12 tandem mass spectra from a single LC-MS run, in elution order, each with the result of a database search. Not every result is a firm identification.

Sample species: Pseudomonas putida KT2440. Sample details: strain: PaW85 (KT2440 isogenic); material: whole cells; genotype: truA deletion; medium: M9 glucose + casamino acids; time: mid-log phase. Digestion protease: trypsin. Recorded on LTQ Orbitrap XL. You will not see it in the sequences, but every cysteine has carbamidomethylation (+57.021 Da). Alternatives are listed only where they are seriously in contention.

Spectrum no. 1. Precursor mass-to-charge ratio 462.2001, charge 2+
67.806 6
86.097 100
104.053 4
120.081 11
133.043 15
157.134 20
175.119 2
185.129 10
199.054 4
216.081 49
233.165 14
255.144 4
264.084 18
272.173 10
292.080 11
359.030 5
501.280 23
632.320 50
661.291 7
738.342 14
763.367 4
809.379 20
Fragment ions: y1 (175.119), y2 (272.173), y4 (501.280), y5 (632.320), y6 (763.367), b2 (292.080), y2-NH3 (255.144), a1 (133.043), a2 (264.084), immonium M (104.053)
Peptide call: CMMTQPR
Confidence: 99%
Precursor mass error: +3.6 ppm; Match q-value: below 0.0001; Organism: Pseudomonas putida

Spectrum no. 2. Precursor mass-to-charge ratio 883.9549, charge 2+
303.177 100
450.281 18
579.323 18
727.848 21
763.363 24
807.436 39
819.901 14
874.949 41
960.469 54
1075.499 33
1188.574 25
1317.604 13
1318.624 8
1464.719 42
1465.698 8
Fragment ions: y2 (303.177), y8 (960.469), y9 (1075.499), y10 (1188.574), y11 (1317.604), y12^2 (727.848), y13^2 (763.363), y14^2 (819.901), b4 (450.281), b5 (579.323), b7 (807.436), b13 (1464.719), p-H2O^2 (874.949)
Peptide call: KLAHELDGELKDDQR
Confidence: 99%
Precursor mass error: -0.4 ppm; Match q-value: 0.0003; Organism: Pseudomonas putida

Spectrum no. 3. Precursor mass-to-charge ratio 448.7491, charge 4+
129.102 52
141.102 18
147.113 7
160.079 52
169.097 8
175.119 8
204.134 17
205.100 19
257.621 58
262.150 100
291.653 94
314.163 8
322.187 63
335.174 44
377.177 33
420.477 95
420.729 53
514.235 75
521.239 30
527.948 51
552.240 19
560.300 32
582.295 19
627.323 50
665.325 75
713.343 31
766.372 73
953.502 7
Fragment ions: y1 (175.119), y2 (262.150), y3 (377.177), y4 (514.235), y4^2 (257.621), y5 (627.323), y5^2 (314.163), y14^3 (527.948), y15^3 (560.300), y15^4 (420.477), y15^4 M+1 (420.729)
Peptide call: IPALRLEDGTVLHDSR
Confidence: 90%
Precursor mass error: +1.9 ppm; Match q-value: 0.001; Organism: Pseudomonas putida

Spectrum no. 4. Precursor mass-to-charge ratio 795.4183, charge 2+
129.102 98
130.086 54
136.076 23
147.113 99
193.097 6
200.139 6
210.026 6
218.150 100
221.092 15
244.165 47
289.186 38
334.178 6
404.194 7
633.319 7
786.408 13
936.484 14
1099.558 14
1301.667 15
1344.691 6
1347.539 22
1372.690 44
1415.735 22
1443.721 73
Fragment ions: y1 (147.113), y2 (218.150), y3 (289.186), b2 (221.092), b3 (334.178), b8 (936.484), b9 (1099.558), b11 (1301.667), b12 (1372.690), b13 (1443.721), y1-H2O (129.102), y1-NH3 (130.086), y2-H2O (200.139), a2 (193.097), a12 (1344.691), a13 (1415.735), p-H2O^2 (786.408), immonium Y (136.076)
Peptide call: GYIFLRGEYTTAAK
Confidence: 99%
Precursor mass error: -1.8 ppm; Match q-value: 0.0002; Organism: Pseudomonas putida

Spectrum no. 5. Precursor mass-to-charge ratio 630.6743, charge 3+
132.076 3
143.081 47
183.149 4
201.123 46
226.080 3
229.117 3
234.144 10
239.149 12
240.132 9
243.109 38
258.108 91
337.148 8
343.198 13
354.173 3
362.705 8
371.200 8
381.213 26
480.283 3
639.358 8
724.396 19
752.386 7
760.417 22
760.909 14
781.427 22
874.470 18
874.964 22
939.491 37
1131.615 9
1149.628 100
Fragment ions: y2 (234.144), y3 (381.213), y4 (480.283), y6 (724.396), y6^2 (362.705), y7 (781.427), y9 (939.491), y11 (1149.628), y12^2 (639.358), y14^2 (760.417), y16^2 (874.470), b2 (143.081), b3 (258.108), b7^2 (371.200), y11-H2O (1131.615), internal DI-CO (201.123), internal DI (229.117), internal NQ (243.109), y16^2 M+1 (874.964)
Peptide call: AADINQKPIGTGPFVFSK
Confidence: 99%
Precursor mass error: -1.9 ppm; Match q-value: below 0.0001; Organism: Pseudomonas putida

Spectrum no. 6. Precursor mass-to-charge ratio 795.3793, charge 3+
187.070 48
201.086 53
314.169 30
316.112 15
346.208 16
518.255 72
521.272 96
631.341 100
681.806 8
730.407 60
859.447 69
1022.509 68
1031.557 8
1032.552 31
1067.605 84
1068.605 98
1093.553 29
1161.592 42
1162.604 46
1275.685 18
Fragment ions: y3 (346.208), y5 (518.255), y6 (631.341), y7 (730.407), y8 (859.447), y9 (1022.509), y10 (1093.553), b2 (187.070), b3 (316.112), b12^2 (681.806), internal AE (201.086)
Peptide call: DAEEKFKEANEAYEVLGDAQK
Confidence: 90%
Precursor mass error: -0.8 ppm; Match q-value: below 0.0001; Organism: Pseudomonas putida

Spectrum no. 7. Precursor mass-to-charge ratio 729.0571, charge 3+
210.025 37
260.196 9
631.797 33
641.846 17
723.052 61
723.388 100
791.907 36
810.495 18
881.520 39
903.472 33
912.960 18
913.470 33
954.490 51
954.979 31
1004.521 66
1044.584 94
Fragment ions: y2 (260.196), y8 (903.472), y9 (1004.521), b7 (810.495), b8 (881.520), b9 (1044.584), b11^2 (641.846), b14^2 (791.907), b16^2 (912.960), b17-H2O^2 (954.490), b17-NH3^2 (954.979), p-H2O^3 (723.052), p-NH3^3 (723.388)
Peptide call: ARLNELLAYHTGQDLETIK
Confidence: 90%
Precursor mass error: -2.0 ppm; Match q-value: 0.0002; Organism: Pseudomonas putida

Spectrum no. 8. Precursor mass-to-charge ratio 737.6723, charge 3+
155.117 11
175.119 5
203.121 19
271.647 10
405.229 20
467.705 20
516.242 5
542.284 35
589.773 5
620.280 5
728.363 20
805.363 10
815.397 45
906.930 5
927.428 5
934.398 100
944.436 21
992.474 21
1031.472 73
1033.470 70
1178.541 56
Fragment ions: y1 (175.119), y3 (405.229), y3^2 (203.121), y4 (542.284), y4^2 (271.647), y5 (728.363), y6 (815.397), y7 (944.436), y8 (1031.472), y8^2 (516.242), y9 (1178.541), y9^2 (589.773), y15^2 (927.428), b5 (620.280), b7 (805.363), b8 (934.398), b8^2 (467.705), b9 (1033.470)
Peptide call: NSRFDQGEVFSESWHMVR
Confidence: 99%
Precursor mass error: -0.6 ppm; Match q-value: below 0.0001; Organism: Pseudomonas putida

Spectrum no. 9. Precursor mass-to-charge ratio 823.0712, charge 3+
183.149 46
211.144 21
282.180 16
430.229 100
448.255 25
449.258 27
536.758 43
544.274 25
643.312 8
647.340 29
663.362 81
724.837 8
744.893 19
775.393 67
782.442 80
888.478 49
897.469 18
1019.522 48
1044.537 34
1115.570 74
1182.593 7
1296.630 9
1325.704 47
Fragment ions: y5 (647.340), y6 (775.393), y7 (888.478), y8 (1019.522), y9 (1182.593), y10 (1296.630), b9^2 (536.758), b11^2 (643.312), b12^2 (724.837)
Peptide call: HYKLNSDVDVNYMIQTLREE
Confidence: 90%
Precursor mass error: +2.8 ppm; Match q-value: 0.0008; Organism: Pseudomonas putida
Further peaks fit a co-eluting peptide: GVYPIAFDPAALPADK [z=2] - y4 (430.229), y8 (782.442), y9 (897.469), y10 (1044.537), y11 (1115.570)

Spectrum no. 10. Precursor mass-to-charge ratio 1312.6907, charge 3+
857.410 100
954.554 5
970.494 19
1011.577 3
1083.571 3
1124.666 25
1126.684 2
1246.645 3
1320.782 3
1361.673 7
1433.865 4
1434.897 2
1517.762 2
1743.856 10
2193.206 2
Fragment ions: y8 (857.410), y9 (970.494), y10 (1083.571), y11 (1246.645), y12 (1361.673), y14 (1517.762), y16 (1743.856), b9 (954.554), b10 (1011.577), b11 (1124.666), b13 (1320.782), b14 (1433.865), b22 (2193.206)
Peptide call: IAITEANKLGIPVIGVVDTNSSPEGVDYIIPGNDDAIR
Confidence: 90%
Precursor mass error: -0.6 ppm; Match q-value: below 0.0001; Organism: Pseudomonas putida

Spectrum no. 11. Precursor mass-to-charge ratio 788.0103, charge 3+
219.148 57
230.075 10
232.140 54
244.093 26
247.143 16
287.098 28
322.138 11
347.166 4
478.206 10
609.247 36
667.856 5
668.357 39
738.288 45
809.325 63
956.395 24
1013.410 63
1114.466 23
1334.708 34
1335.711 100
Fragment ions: y2 (232.140), y3 (347.166), y4 (478.206), y5 (609.247), y6 (738.288), y7 (809.325), y8 (956.395), y9 (1013.410), y10 (1114.466), b2 (230.075), b3 (287.098), internal YTG (322.138)
Peptide call: DNGVNAVEVADYTGFAEMMDGR with an M+1 precursor
Confidence: 70%
Also possible: DNGVDAVEVADYTGFAEMMDGR (15%)
More than one sequence is compatible with the scan.

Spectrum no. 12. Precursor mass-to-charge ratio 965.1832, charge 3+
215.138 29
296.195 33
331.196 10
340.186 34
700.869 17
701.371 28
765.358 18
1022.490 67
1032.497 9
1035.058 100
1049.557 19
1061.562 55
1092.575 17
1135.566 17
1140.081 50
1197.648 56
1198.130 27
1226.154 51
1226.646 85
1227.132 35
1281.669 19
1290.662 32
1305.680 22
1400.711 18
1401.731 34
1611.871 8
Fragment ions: y7 (765.358), y10 (1022.490), y11 (1135.566), y13 (1305.680), y20^2 (1035.058), y21^2 (1092.575), y23^2 (1197.648), y24^2 (1226.154), y25^2 (1290.662), b2 (215.138), y25-H2O^2 (1281.669), b3-H2O (296.195), y24^2 M+1 (1226.646)
Peptide call: ITVEGPLDPENPKVVGLIGSLAESMTAR
Confidence: 90%
Precursor mass error: +0.4 ppm; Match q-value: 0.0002; Organism: Pseudomonas putida